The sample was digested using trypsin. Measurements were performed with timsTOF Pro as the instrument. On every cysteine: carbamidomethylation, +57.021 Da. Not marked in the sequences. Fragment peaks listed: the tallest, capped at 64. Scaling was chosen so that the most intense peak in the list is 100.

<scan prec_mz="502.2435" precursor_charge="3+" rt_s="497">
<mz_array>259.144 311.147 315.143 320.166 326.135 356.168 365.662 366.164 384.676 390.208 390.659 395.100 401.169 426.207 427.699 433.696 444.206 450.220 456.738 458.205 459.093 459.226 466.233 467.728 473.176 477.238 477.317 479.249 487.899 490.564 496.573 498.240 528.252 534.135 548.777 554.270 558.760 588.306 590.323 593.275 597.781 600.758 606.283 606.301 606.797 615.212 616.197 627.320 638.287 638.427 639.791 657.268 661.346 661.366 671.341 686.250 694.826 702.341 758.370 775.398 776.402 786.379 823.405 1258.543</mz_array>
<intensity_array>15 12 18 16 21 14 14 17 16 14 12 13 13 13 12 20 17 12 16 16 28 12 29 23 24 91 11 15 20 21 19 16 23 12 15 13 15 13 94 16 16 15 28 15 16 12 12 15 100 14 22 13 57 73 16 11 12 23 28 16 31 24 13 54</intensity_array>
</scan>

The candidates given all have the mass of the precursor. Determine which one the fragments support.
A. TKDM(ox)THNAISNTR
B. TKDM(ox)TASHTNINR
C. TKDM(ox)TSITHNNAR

A: TKDM(ox)THNAISNTR. The number of matched b and y ions is 10 for A, 3 for B and 3 for C.

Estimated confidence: secure, 99%
Fragment matches: 259.144 -> y2-NH3, 365.662 -> b6++, 390.208 -> y3, 456.738 -> y8++, 458.205 -> b8++, 459.226 -> y4-H2O, 477.238 -> y4, 496.573 -> parent-NH3+++, 590.323 -> y5, 606.283 -> b11-H2O++, 638.287 -> y11++, 661.366 -> y6, 702.341 -> y12++, 758.370 -> y7-NH3, 775.398 -> y7, 1258.543 -> y11-NH3